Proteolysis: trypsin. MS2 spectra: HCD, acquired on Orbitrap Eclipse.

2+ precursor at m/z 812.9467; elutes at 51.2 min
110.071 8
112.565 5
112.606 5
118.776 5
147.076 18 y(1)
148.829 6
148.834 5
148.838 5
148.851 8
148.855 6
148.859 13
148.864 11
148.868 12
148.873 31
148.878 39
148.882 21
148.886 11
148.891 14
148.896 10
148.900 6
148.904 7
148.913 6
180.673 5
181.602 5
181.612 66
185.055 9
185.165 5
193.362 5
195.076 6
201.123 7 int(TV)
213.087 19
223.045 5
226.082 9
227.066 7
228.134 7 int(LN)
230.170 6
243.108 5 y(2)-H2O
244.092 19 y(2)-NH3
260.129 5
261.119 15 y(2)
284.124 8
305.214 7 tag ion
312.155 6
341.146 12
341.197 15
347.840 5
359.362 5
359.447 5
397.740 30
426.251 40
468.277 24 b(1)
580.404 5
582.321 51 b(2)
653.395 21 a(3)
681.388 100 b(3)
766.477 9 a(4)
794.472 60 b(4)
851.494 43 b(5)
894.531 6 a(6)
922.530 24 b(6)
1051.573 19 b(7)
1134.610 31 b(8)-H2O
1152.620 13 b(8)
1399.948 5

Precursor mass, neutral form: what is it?
That works out to 1623.879 Da: (m/z − 1.00728) × 2.

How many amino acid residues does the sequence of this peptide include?
12 amino acid residues.

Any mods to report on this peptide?
Affirmative: a TMTpro tag on the N-terminus.

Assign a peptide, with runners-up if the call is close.
* [+304.2071]-YNVLGAETVLNQ [high, 99%]

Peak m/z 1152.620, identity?
Identity of m/z 1152.620: b(8) - the first 8 residues (YNVLGAET), charge 1+.

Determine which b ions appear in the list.
b1, b2, b3, b4, b5, b6, b7 and b8.